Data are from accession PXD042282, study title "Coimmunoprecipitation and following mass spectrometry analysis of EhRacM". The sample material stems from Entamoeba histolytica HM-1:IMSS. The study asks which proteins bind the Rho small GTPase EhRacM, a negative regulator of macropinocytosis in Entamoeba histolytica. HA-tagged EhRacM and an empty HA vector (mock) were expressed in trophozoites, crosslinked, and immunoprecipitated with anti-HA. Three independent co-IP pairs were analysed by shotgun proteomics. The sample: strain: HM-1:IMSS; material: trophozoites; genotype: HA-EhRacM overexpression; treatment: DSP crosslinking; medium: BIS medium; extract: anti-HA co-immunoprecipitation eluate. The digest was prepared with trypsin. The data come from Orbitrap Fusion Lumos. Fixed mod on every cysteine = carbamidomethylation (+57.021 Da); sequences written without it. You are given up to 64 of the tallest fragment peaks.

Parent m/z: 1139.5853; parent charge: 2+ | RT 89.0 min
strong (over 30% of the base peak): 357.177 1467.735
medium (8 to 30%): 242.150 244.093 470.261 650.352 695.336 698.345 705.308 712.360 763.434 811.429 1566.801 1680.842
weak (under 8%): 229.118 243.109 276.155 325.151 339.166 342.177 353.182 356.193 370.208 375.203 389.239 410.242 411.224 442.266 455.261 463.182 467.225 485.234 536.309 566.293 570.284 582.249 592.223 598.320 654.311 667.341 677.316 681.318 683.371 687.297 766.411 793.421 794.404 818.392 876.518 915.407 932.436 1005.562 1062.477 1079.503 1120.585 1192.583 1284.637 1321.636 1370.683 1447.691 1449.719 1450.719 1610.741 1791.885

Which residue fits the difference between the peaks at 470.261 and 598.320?
The difference is 128.059, which corresponds to glutamine (Q), residue mass 128.059.

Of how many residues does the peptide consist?
Peptide length = 19 residues.

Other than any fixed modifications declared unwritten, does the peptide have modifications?
No, there is none to report.

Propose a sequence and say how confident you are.
1. IDQLQNVPSYDELLNFLEK [0.99]

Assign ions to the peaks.
mz,ion
229.118,b2
242.150,int. QL
243.109,int. QN
244.093,int. DQ
276.155,y2
339.166,b3-H2O
342.177,int. QNV
356.193,int. LQN
357.177,b3
370.208,int. QLQ
375.203,int. LNF
389.239,y3
442.266,a4
455.261,int. LQNV
463.182,int. PSYD
470.261,b4
485.234,int. DQLQ
536.309,y4
592.223,int. PSYDE
598.320,b5
650.352,y5
695.336,b6-NH3
705.308,int. PSYDEL
712.360,b6
763.434,y6
793.421,b7-H2O
794.404,b7-NH3
811.429,b7
876.518,y7
1005.562,y8
1120.585,y9
1370.683,y11
1449.719,y12-H2O
1450.719,y12-NH3
1467.735,y12
1566.801,y13
1680.842,y14
1791.885,y15-NH3

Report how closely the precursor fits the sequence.
By calculation the m/z is 1139.5837, which means an error of +1.4 ppm.

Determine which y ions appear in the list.
y2, y3, y4, y5, y6, y7, y8, y9, y11, y12, y13 and y14.

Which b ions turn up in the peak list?
b2, b3, b4, b5, b6 and b7.